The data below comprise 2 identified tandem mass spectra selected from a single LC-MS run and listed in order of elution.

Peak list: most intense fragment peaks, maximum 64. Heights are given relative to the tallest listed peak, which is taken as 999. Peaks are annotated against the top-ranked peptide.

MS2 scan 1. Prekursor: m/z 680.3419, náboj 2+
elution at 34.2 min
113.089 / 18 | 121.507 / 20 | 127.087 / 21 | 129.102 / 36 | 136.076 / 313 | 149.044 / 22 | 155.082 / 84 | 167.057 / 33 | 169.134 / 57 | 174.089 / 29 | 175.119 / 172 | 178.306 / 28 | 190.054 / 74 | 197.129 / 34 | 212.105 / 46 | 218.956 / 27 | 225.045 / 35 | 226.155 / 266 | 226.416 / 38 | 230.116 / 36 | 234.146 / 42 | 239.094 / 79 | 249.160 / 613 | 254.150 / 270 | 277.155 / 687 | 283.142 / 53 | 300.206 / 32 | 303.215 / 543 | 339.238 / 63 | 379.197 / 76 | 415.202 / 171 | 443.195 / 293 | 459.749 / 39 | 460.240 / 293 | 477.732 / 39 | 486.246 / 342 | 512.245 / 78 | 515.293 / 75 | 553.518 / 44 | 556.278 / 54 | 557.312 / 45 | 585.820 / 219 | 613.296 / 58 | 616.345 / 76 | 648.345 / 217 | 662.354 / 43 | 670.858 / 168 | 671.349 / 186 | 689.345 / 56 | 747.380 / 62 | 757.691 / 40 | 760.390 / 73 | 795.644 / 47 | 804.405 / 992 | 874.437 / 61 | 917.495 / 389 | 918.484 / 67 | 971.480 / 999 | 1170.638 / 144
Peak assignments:
  175.119 y1 +R
  303.215 y2 +K
  515.293 y4 +PD
  616.345 y5 +T
  747.380 y6 +M
  804.405 y7 +G
  917.495 y8 +I
  557.312 y10^2 +PV
  1170.638 y11 +G
  585.820 y11^2
  190.054 b1 +(ac)-M(ox)
  443.195 b4 +GPV
  556.278 b5 +I
  613.296 b6 +G
  379.197 b4-64
  415.202 a4
  648.345 precursor-64^2
  671.349 precursor-18^2
  254.150 GPV internal
Match: (ac)-M(ox)GPVIGMTPDKR (secure, 99%)
Explained intensity: 45%; Protein: Forkhead box protein N2 (FOXN2, P32314); Position in protein: 1-12; Precursor neutral mass: 1358.669 Da

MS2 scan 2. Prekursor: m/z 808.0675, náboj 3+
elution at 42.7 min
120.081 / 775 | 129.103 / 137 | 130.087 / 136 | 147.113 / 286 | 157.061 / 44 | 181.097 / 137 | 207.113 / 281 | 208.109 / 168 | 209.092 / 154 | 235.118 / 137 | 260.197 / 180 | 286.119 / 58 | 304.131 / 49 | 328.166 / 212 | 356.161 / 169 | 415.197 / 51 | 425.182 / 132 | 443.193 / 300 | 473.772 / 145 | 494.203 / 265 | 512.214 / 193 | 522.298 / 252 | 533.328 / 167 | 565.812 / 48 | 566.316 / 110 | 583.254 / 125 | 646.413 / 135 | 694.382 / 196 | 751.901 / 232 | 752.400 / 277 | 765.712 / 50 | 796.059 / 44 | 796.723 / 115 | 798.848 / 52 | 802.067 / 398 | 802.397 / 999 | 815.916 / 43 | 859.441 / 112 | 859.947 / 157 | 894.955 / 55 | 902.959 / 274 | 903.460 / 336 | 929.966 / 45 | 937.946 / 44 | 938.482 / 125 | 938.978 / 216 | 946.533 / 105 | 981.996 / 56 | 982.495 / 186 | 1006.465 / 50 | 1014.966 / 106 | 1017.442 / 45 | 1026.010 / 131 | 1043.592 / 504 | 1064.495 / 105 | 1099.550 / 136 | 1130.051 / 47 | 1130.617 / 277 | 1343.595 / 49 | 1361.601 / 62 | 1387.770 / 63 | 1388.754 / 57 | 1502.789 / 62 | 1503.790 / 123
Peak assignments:
  147.113 y1 +K
  260.197 y2 +I
  533.328 y5 +SSV
  646.413 y6 +L
  946.533 y8 +HY
  473.772 y8^2
  1043.592 y9 +P
  522.298 y9^2
  1130.617 y10 +S
  565.812 y10^2
  1387.770 y13 +GSL
  694.382 y13^2
  1502.789 y14 +N(deam)
  751.901 y14^2
  815.916 y15^2 +Q
  859.441 y16^2 +S
  902.959 y17^2 +S
  938.482 y18^2 +A
  981.996 y19^2 +S
  129.103 y1-18
  130.087 y1-17
  929.966 y18-17^2
  208.109 b2-18
  209.092 b2-17
  356.161 b3-17
  443.193 b4-17
  1017.442 b10-18
  1361.601 b14-18
  798.848 b16-17^2
  802.067 precursor-18^3
  802.397 precursor-17^3
  235.118 PH internal
  120.081 immonium F
  752.400 y14^2 isotope
  859.947 y16^2 isotope
  903.460 y17^2 isotope
  938.978 y18^2 isotope
Match: QPFSSASSQN(deam)GSLSPHYLSSVIK (secure, 99%)
Explained intensity: 73%; Protein: Forkhead box protein N2 (FOXN2, P32314); Position in protein: 204-226; Precursor neutral mass: 2421.181 Da

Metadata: The sample under study is from Homo sapiens. Cleaved with trypsin. Peptide fragmentation: HCD.